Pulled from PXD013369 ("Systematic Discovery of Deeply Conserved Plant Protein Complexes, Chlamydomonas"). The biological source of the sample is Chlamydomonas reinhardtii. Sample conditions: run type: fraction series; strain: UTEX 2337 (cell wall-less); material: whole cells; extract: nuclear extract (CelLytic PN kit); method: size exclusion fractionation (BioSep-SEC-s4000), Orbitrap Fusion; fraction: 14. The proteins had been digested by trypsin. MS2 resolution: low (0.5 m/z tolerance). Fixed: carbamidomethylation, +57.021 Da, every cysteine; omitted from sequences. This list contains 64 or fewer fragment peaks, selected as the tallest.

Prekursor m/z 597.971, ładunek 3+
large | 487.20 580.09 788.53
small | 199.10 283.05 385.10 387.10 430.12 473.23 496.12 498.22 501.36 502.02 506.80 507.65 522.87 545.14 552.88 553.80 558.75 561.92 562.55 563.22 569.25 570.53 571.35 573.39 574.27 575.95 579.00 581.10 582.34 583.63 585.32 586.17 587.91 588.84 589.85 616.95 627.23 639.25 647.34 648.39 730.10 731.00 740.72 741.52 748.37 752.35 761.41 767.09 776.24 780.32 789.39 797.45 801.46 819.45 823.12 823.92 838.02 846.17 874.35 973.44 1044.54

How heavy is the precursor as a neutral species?
1790.891 Da, obtained as 3 × (m/z − 1.00728).

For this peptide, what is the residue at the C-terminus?
K, lysine.

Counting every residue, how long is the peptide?
Number of residues: 17.

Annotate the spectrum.
y6 at 647.34; y7 at 748.37; y8 at 819.45; y15^2+ at 797.45; b2 at 199.10; b4 at 385.10; b5 at 498.22; b6 at 585.32; b8 at 874.35; b9 at 973.44; b9^2+ at 487.20; b10 at 1044.54; b10^2+ at 522.87; b11^2+ at 573.39; y8-H2O at 801.46; y15-H2O^2+ at 788.53; y6 iso1 at 648.39

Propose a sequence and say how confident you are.
  VVGELSCEVATGCGLLK (prob. 0.99)

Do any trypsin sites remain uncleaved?
No missed sites.

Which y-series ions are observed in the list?
y6, y7, y8 and y15.

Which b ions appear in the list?
b2, b4, b5, b6, b8, b9, b10 and b11.

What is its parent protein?
Large ribosomal subunit protein mL54 (CHLRE_12g546000v5, A8IY84), residues 45 to 61.